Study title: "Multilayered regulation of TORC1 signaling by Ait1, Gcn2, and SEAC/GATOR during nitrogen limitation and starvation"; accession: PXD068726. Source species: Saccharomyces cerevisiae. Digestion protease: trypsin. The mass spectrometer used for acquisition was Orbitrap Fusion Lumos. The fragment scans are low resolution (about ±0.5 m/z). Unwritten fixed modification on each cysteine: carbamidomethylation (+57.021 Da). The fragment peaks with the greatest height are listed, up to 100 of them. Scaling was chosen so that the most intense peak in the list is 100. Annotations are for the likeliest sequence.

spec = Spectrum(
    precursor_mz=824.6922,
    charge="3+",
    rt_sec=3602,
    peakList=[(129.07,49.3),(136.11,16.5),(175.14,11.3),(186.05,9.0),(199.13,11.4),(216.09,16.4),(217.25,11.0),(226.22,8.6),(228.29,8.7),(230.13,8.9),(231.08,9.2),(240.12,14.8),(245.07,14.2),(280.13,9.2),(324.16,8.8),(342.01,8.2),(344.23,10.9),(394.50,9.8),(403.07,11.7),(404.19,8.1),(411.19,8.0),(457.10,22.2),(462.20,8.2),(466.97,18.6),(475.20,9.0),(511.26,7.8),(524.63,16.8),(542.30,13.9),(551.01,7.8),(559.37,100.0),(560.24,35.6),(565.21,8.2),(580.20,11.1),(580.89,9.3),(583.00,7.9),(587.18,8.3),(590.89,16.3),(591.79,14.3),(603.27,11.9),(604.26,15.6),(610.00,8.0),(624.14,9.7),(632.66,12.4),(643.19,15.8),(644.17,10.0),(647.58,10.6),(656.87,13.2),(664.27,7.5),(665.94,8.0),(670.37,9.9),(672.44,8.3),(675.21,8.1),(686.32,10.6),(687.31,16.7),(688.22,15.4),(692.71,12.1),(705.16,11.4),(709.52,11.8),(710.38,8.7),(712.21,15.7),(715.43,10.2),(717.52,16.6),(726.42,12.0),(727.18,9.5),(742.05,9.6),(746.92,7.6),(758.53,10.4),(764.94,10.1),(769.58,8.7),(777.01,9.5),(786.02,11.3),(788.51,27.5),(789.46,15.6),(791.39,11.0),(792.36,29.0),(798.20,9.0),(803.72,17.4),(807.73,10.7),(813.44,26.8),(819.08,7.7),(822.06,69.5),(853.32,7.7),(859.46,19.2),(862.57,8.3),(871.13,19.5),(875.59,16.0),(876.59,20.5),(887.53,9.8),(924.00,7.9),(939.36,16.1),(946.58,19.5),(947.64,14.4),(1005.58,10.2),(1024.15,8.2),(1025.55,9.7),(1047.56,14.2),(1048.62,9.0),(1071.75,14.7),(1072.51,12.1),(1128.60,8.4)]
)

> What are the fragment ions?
{"175.14": "y1", "559.37": "y5", "788.51": "y7", "859.46": "y8", "946.58": "y9", "1047.56": "y10", "871.13": "y16++", "245.07": "b2", "475.20": "b4", "604.26": "b5", "939.36": "b8-H2O", "664.27": "b12-H3PO4++", "542.30": "y5-NH3 or b10-H3PO4++", "758.53": "y14++ or b14-H3PO4++", "822.06": "y16-H3PO4++ or y15++", "792.36": "parent-H3PO4+++", "819.08": "parent-H2O+++", "560.24": "y5 isotope", "789.46": "y7 isotope", "947.64": "y9 isotope", "1048.62": "y10 isotope"}

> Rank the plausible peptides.
EDDDEKPQS[Phospho]GDETSATKPLSSR
Certainty: 85%
Competing matches: EDDDEKPQSGDET[Phospho]SATKPLSSR (prob. 10%)

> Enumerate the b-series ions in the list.
b2, b4 and b5.